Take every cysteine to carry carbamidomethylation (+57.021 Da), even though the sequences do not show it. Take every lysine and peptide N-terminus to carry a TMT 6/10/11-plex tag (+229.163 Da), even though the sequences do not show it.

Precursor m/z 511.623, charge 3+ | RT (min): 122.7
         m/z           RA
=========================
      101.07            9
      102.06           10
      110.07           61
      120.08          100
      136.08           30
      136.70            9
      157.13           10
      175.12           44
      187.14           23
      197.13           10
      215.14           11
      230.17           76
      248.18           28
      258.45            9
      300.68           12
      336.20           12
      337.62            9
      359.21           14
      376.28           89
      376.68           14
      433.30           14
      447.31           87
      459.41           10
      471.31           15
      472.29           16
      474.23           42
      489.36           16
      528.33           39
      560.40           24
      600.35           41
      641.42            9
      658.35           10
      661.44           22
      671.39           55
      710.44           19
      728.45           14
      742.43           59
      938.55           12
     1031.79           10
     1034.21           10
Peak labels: [(175.12, "y1"), (474.23, "y4"), (658.35, "y6"), (471.31, "b3"), (528.33, "b4"), (641.42, "b5"), (728.45, "b6"), (710.44, "b6-H2O"), (120.08, "F immonium"), (230.17, "cleaved tag")]
Call: VAAGISFAIPSDR - 0.99
Chemical formula: C66[13C]4H114N17[15N]O20 | Explained intensity: 33% | From protein: Serine protease HTRA3 (Htra3, Q9D236) | Residues: 330-342 | Neutral mass: 1531.847 Da | Residues whose order the peaks leave open: V1-A3, A8-I9, P10-D12

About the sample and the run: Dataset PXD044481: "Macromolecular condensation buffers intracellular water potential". The sample material stems from Mus musculus. Sample details: material: primary lung fibroblasts; tmt channels: control, hypoosmotic, hyperosmotic, low temperature, high temperature (duplicates) mixed in one run. The digestion used trypsin. Data were collected with HCD fragmentation on Q Exactive.